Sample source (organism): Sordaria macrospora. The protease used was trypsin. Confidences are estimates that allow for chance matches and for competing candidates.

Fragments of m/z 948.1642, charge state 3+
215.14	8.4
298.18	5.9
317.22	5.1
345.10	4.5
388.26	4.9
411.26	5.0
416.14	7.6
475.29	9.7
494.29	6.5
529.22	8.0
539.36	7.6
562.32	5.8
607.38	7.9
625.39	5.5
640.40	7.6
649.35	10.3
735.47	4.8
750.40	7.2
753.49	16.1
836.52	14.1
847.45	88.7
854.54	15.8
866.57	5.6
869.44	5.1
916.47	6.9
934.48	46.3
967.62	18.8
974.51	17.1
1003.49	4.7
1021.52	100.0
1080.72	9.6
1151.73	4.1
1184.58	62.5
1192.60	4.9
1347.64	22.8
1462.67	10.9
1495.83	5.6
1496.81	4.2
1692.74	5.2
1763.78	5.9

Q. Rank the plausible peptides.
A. TLKPVTLTILADNDYYSSPTSSSAGIK, very strong

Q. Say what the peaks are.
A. b2+ 215.14 | PVT internal 298.18 | y3+ 317.22 | DND internal 345.10 | y4+ 388.26 | PVTL internal 411.26 | ADND internal 416.14 | y5+ 475.29 | b5+ 539.36 | y6+ 562.32 | PVTLTI internal 625.39 | b6+ 640.40 | y7+ 649.35 | b7-H2O+ 735.47 | y8+ 750.40 | b7+ 753.49 | b8-H2O+ 836.52 | y9+ 847.45 | b8+ 854.54 | y10-H2O+ 916.47 | y10+ 934.48 | b9+ 967.62 | y11+ 1021.52 | b11+ 1151.73 | y12+ 1184.58 | y13+ 1347.64 | y14+ 1462.67 | b14+ 1495.83

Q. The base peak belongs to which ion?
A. That's y11+ at m/z 1021.52, in other words the last 11 residues (SSPTSSSAGIK), charge 1+.

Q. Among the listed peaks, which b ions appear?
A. b2, b5, b6, b7, b8, b9, b11 and b14.

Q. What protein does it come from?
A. Phosphomevalonate kinase (SMACR_03756, A0A8S8ZFP9), residues 119 to 145.

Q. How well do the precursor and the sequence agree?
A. Theoretical m/z 948.1622; mass error +2.1 ppm.